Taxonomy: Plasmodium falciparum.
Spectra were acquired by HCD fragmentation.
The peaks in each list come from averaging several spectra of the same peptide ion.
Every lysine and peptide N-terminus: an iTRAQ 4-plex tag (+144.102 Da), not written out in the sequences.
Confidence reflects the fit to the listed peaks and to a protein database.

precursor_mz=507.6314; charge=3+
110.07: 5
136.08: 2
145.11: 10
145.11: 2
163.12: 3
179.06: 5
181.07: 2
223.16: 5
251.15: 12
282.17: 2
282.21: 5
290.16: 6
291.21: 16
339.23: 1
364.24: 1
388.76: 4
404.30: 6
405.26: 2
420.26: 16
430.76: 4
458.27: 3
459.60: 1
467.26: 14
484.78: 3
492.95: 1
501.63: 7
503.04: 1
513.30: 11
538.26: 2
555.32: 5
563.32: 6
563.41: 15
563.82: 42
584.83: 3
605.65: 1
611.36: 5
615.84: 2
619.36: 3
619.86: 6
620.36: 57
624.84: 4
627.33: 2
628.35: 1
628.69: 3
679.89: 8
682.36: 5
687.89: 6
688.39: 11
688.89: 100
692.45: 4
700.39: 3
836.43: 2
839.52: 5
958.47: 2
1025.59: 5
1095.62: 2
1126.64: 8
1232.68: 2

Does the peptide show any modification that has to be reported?
The answer is no.

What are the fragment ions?
291.21 y1 +K
563.41 y2 +K
282.21 y2++
692.45 y3 +E
839.52 y4 +F
420.26 y4++
484.78 y5++ +E
1025.59 y6 +G
513.30 y6++
1126.64 y7 +T
563.82 y7++
620.36 y8++ +L
282.17 b1 +H
682.36 b5
958.47 b7 +FE
615.84 b8++ +K
611.36 y8-H2O++
501.63 precursor-H2O+++
110.07 immonium H
145.11 whole tag

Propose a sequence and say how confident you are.
HLTGEFEKK
How sure: 0.99
Runners-up: none

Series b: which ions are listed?
b1, b5, b7 and b8.

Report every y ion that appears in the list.
y1, y2, y3, y4, y5, y6, y7 and y8.

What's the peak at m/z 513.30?
The m/z 513.30 peak is y6++, meaning the last 6 residues (GEFEKK), charge 2+.